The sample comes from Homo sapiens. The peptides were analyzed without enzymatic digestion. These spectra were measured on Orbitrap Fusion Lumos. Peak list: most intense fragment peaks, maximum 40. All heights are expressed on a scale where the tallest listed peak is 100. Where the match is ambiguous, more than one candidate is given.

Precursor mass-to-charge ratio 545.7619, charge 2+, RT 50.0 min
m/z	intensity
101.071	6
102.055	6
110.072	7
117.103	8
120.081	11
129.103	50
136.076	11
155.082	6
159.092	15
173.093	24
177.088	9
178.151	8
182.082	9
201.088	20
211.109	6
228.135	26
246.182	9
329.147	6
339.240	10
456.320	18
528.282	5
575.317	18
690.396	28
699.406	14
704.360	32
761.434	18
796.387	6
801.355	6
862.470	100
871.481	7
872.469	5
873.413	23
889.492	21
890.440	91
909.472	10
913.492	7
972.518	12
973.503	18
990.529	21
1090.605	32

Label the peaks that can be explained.
890.44 y7
704.36 y6
173.09 a2
873.41 y7-NH3
201.09 b2
575.32 y5
159.09 immonium W
177.09 y2
102.06 immonium E
801.36 b6
528.28 int EERI

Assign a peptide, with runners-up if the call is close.
* AEWEERISA | 99%

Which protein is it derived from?
Non-lysosomal glucosylceramidase (GBA2, Q9HCG7), residues 453 to 461.